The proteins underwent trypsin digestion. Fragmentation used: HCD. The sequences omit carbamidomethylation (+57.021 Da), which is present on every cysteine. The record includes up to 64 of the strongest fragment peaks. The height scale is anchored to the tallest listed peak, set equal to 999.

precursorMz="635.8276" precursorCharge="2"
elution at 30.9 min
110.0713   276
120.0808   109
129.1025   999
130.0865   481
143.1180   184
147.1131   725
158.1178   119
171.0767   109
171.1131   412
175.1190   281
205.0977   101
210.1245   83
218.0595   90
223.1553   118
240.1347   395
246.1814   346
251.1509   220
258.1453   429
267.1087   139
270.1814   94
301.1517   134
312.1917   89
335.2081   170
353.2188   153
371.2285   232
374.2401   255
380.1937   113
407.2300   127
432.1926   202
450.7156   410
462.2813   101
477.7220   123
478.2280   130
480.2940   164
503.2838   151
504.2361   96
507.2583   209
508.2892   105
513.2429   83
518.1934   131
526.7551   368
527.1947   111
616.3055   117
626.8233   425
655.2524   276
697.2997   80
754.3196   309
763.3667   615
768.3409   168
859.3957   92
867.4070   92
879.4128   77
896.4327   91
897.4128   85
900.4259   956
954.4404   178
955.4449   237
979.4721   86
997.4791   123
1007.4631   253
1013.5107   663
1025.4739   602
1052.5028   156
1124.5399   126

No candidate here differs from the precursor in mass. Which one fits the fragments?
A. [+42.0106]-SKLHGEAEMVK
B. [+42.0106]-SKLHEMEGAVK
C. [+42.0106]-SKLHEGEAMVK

Option B, [+42.0106]-SKLHEMEGAVK. In terms of matched b and y ions, the counts are 13 for A, 18 for B and 13 for C.

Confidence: high
Peak annotations: 110.0713 -> imm. H, 129.1025 -> y1-H2O, 130.0865 -> y1-NH3, 143.1180 -> AV-CO internal, 147.1131 -> y1, 171.1131 -> AV internal, 223.1553 -> LH-CO internal, 240.1347 -> b2-H2O, 246.1814 -> y2, 251.1509 -> LH internal, 258.1453 -> b2, 267.1087 -> HE internal, 353.2188 -> b3-H2O, 371.2285 -> b3, 374.2401 -> y4, 380.1937 -> LHE internal, 450.7156 -> y8(2+), 477.7220 -> b8(2+), 478.2280 -> b8(2+) 13C, 480.2940 -> a4, 503.2838 -> y5, 504.2361 -> b9-H2O(2+), 507.2583 -> y9(2+), 508.2892 -> b4, 513.2429 -> b9(2+), 527.1947 -> HEME internal, 626.8233 -> p-H2O(2+), 763.3667 -> y7, 879.4128 -> b7-H2O, 897.4128 -> b7, 900.4259 -> y8, 954.4404 -> b8, 997.4791 -> a9, 1007.4631 -> b9-H2O, 1013.5107 -> y9, 1025.4739 -> b9, 1124.5399 -> b10